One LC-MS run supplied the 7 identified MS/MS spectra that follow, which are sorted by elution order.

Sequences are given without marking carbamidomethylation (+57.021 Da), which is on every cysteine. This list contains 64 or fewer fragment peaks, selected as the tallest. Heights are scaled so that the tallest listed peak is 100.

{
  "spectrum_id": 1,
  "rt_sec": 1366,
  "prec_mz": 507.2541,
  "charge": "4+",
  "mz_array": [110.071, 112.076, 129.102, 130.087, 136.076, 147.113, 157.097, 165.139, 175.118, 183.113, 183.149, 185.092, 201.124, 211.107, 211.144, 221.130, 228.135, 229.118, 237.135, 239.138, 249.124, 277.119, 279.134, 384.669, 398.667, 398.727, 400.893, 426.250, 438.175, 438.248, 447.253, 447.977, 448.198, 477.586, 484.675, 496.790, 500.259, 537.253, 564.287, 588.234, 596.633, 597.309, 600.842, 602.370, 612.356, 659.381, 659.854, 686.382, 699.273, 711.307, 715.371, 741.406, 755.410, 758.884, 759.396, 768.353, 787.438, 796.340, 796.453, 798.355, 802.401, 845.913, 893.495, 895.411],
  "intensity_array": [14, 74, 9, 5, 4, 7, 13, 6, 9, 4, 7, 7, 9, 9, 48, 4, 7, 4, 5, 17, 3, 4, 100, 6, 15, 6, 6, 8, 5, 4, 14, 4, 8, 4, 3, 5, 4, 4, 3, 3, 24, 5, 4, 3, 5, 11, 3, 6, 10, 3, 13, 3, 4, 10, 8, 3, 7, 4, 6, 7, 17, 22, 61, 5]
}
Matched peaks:
* 175.118 = y1 +R
* 602.370 = y5
* 659.381 = y6 +G
* 796.453 = y7 +H
* 398.727 = y7 2+
* 893.495 = y8 +P
* 447.253 = y8 2+
* 496.790 = y9 2+ +V
* 600.842 = y11 2+ +AH
* 400.893 = y11 3+
* 715.371 = y14 2+ +GGD
* 758.884 = y15 2+ +S
* 802.401 = y16 2+ +S
* 845.913 = y17 2+ +S
* 564.287 = y17 3+
* 596.633 = y18 3+ +P
* 239.138 = b2 +[Acetyl]-PV
* 438.248 = y8-H2O 2+
* 221.130 = b2-H2O
* 112.076 = a1
* 211.144 = a2
* 157.097 = internal PS-CO
* 185.092 = internal PS
* 228.135 = internal QV
* 237.135 = internal HV
* 110.071 = Imm-H
Candidates, best first:
1. [Acetyl]-PVPSSSGGDAHVPHGSQVIR	90%
Modified residues: acetylation on the N-terminus; Formula: C86H136N28O29; Calculated mass: 2025.0028 Da; Species: Homo sapiens

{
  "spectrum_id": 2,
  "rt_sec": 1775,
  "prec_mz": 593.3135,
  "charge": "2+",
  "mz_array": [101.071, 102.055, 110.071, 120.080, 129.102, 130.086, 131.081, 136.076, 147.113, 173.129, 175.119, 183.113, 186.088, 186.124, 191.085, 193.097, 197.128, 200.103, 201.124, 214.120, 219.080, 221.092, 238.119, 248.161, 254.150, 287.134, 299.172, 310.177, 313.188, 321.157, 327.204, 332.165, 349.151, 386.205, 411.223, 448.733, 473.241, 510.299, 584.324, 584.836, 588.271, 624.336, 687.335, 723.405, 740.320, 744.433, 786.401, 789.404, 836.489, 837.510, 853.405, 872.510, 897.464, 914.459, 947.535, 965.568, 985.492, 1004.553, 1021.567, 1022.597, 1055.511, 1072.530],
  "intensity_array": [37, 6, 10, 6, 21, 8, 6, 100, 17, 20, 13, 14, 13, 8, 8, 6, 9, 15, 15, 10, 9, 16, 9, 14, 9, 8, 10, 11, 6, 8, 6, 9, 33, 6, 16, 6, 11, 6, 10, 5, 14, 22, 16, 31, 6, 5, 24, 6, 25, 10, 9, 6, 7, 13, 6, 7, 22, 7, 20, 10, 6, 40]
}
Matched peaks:
* 147.113 = y1 +K
* 248.161 = y2 +T
* 411.223 = y3 +Y
* 624.336 = y5 +NV
* 723.405 = y6 +V
* 836.489 = y7 +L
* 1021.567 = y9 +GQ
* 221.092 = b2 +YG
* 349.151 = b3 +Q
* 129.102 = y1-H2O
* 130.086 = y1-NH3
* 193.097 = a2
* 321.157 = a3
* 299.172 = internal GQL
* 313.188 = internal VNV
* 327.204 = internal LVN
* 101.071 = Imm-Q
* 136.076 = Imm-Y
Candidates, best first:
1. YGQLVNVYTK via the M+1 peak	90%
Modified residues: none; Formula: C55H85N13O16; Calculated mass: 1183.6237 Da; Species: Homo sapiens
Likely also present: ISAQVVDYYK (2+), giving b2 201.124, y2 310.177, y3 473.241, y4 588.271, y5 687.335, y6 786.401, y7 914.459, y9 1072.530

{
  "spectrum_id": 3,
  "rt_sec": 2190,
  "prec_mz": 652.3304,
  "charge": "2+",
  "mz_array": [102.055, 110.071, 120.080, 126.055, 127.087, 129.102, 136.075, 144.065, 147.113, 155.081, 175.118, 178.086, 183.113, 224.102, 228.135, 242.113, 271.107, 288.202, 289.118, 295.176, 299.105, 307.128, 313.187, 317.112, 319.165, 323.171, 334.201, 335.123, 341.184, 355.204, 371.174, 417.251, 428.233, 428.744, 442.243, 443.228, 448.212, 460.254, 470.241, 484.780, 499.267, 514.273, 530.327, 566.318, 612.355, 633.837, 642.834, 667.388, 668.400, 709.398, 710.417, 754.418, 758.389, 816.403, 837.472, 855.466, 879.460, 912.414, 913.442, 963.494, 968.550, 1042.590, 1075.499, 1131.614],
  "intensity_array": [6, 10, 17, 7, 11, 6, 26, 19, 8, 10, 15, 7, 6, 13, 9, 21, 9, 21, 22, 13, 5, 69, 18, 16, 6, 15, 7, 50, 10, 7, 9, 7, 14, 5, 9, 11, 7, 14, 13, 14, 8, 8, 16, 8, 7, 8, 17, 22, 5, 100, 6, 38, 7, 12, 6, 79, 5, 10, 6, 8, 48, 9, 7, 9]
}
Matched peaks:
* 175.118 = y1 +R
* 288.202 = y2 +I
* 417.251 = y3 +E
* 530.327 = y4 +L
* 667.388 = y5 +H
* 334.201 = y5 2+
* 754.418 = y6 +S
* 855.466 = y7 +T
* 428.233 = y7 2+
* 968.550 = y8 +L
* 484.780 = y8 2+
* 1131.614 = y9 +Y
* 566.318 = y9 2+
* 102.055 = Imm-E
* 110.071 = Imm-H
* 136.075 = Imm-Y
Candidates, best first:
1. [Carbamyl]-EYLTSHLEIR	90%
Modified residues: carbamylation on the N-terminus; Formula: C57H90N16O19; Calculated mass: 1302.6568 Da; Species: Homo sapiens

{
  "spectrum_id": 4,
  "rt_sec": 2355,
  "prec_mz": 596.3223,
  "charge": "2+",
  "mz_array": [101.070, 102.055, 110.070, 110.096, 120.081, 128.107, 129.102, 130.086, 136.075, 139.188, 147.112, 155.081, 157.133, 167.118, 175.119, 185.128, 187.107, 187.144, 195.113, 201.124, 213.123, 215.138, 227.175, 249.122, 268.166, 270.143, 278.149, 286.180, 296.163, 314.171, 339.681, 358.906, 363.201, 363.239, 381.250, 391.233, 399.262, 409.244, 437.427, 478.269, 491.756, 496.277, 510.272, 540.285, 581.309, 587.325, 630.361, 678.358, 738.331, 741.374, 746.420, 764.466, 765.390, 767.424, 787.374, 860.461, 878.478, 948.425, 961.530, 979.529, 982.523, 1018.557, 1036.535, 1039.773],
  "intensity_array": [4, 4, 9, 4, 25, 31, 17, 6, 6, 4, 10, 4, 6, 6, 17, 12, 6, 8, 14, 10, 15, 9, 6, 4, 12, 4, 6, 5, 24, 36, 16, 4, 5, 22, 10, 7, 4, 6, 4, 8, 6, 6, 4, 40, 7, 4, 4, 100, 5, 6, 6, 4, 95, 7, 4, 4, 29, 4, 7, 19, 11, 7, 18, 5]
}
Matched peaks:
* 175.119 = y1 +R
* 363.201 = y3 +ST
* 510.272 = y4 +F
* 581.309 = y5 +A
* 678.358 = y6 +P
* 339.681 = y6 2+
* 765.390 = y7 +S
* 878.478 = y8 +L
* 979.529 = y9 +T
* 1036.535 = y10 +G
* 213.123 = b2 +[Acetyl]-LG
* 314.171 = b3 +T
* 860.461 = y8-H2O
* 195.113 = b2-H2O
* 296.163 = b3-H2O
* 409.244 = b4-H2O
* 496.277 = b5-H2O
* 128.107 = a1
* 185.128 = a2
* 286.180 = a3
* 587.325 = precursor-H2O 2+
* 187.144 = internal TL-CO
* 201.124 = internal LS
* 215.138 = internal TL
* 120.081 = Imm-F
Candidates, best first:
1. [Acetyl]-LGTLSPAFSTR	99%
Modified residues: acetylation on the N-terminus; Formula: C53H86N14O17; Calculated mass: 1190.6295 Da; Species: Homo sapiens

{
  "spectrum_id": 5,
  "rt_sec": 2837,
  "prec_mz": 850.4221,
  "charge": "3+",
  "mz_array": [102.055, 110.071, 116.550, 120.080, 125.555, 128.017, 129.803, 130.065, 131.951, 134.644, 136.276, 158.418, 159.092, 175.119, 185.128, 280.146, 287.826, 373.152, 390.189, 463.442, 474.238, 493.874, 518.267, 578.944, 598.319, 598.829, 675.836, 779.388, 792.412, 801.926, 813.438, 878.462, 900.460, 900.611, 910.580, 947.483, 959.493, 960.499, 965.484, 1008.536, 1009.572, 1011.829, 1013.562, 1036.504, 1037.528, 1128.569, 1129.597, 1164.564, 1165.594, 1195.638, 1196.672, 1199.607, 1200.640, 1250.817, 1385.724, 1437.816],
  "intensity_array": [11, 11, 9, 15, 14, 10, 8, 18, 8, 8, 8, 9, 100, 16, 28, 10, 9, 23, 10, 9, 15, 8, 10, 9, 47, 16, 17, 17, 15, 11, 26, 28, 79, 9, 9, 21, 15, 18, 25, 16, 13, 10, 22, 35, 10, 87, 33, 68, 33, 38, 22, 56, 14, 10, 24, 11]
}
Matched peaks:
* 175.119 = y1 +R
* 813.438 = y6
* 900.460 = y7 +S
* 1128.569 = y9 +DL
* 1199.607 = y10 +A
* 965.484 = b9
* 1036.504 = b10 +A
* 1164.564 = b11 +Q
* 675.836 = b12 2+ +W
* 474.238 = b9-H2O 2+
* 185.128 = a2
* 373.152 = internal WAD
* 110.071 = Imm-H
* 120.080 = Imm-F
* 159.092 = Imm-W
Candidates, best first:
1. [Acetyl]-AVTLHDQGTAQWADLSSQFYLR	90%
Modified residues: acetylation on the N-terminus; Formula: C114H169N31O36; Calculated mass: 2548.2347 Da; Species: Homo sapiens

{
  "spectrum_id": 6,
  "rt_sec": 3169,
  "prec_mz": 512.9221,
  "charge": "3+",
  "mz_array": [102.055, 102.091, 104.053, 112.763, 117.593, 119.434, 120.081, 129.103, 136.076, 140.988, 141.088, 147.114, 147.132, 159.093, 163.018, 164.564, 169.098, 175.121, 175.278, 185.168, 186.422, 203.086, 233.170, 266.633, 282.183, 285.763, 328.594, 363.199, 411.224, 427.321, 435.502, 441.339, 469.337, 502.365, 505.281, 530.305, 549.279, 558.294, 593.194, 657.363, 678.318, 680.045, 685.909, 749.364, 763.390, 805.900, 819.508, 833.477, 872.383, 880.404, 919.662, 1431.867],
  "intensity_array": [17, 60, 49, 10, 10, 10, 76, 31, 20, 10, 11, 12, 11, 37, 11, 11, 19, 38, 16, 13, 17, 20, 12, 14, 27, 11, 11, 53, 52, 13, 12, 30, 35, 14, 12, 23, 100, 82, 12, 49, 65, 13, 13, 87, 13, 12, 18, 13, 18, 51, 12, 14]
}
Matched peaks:
* 175.121 = y1 +R
* 363.199 = y3 +TS
* 549.279 = y4 +W
* 678.318 = y5 +E
* 749.364 = y6 +A
* 880.404 = y7 +M
* 169.098 = b2 +PA
* 282.183 = b3 +L
* 411.224 = b4 +E
* 558.294 = b5 +F
* 657.363 = b6 +V
* 266.633 = y4-NH3 2+
* 203.086 = internal MA
* 102.055 = Imm-E
* 104.053 = Imm-M
* 120.081 = Imm-F
* 159.093 = Imm-W
Candidates, best first:
1. PALEFVMAEWTSR	99%
Modified residues: none; Formula: C70H105N17O20S; Calculated mass: 1535.7442 Da; Species: Homo sapiens

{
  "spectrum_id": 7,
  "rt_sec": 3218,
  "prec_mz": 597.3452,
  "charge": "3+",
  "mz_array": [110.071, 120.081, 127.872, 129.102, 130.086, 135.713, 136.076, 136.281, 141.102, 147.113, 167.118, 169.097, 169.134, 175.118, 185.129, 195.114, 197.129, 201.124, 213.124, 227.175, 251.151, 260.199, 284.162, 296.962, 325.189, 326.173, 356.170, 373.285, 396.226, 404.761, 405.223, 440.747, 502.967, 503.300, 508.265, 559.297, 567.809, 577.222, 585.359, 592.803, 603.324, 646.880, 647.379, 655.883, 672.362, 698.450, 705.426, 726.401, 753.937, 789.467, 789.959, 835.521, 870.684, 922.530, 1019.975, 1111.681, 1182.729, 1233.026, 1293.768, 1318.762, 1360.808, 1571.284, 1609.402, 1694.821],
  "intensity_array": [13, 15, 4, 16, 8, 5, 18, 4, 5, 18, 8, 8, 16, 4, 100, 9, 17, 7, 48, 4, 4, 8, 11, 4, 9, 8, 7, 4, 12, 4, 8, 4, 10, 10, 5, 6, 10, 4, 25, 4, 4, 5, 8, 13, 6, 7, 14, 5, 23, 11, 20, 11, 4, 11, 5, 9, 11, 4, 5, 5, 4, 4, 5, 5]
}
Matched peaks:
* 147.113 = y1 +K
* 260.199 = y2 +I
* 373.285 = y3 +I
* 585.359 = y5 +PD
* 698.450 = y6 +I
* 835.521 = y7 +H
* 655.883 = y11 2+
* 705.426 = y12 2+ +V
* 753.937 = y13 2+ +P
* 502.967 = y13 3+
* 789.467 = y14 2+ +A
* 213.124 = b2 +[Acetyl]-GL
* 284.162 = b3 +A
* 129.102 = y1-H2O
* 130.086 = y1-NH3
* 646.880 = y11-H2O 2+
* 647.379 = y11-NH3 2+
* 195.114 = b2-H2O
* 185.129 = a2
* 141.102 = internal AP-CO
* 169.097 = internal AP
* 169.134 = internal PV-CO
* 197.129 = internal PV
* 227.175 = internal II
* 251.151 = internal LH
* 325.189 = internal PVQ
* 326.173 = internal IPD
* 396.226 = internal APVQ
* 110.071 = Imm-H
* 136.076 = Imm-Y
* 503.300 = y13 3+ isotope
Candidates, best first:
1. [Acetyl]-GLAPVQAYLHIPDIIK	99%
Modified residues: acetylation on the N-terminus; Formula: C85H136N20O22; Calculated mass: 1789.0138 Da; Species: Homo sapiens

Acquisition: The sample was prepared from Homo sapiens. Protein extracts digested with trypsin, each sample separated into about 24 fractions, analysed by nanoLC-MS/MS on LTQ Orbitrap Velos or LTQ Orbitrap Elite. Proteolysis was carried out with trypsin. Fragmented using HCD.